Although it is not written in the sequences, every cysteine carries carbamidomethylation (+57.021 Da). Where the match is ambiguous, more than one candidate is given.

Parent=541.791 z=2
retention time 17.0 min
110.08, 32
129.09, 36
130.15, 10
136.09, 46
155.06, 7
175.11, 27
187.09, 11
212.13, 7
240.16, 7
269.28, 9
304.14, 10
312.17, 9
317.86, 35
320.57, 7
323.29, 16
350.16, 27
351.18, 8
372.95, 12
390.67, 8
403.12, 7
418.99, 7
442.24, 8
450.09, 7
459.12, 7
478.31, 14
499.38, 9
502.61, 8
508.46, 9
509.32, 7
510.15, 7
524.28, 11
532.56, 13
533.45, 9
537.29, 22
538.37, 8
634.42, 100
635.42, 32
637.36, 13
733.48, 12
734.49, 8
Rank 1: EGYVPPKHR, probability 0.99
Molecular formula: C49H75N15O13
Calculated monoisotopic mass: 1081.5669 Da
Matched intensity: 59%
From protein: Coronin-6 (Coro6, Q920M5)
Organism: Mus musculus
Measured neutral mass: 1081.567 Da
Peak labels:
110.08: H immonium
136.09: Y immonium
175.11: y1
187.09: b2
269.28: y4++
312.17: y2
317.86: y5++
350.16: b3
351.18: b3 M+1
537.29: y4
538.37: y4 M+1
634.42: y5
635.42: y5 M+1
733.48: y6

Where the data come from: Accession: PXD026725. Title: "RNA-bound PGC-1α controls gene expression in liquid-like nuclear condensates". The origin of the sample is Mus musculus. The study asks how the C-terminal domain of the transcriptional coactivator PGC-1α binds RNA and assembles protein complexes in muscle cells. Recombinant His-tagged PGC-1α CTD was used to pull down interacting proteins from C2C12 myotube nuclear extracts, with or without RNase treatment, against no-bait controls; TMT proteomics was also performed. The peptides come from proteins digested with trypsin. MS2 resolution: low (0.5 m/z tolerance).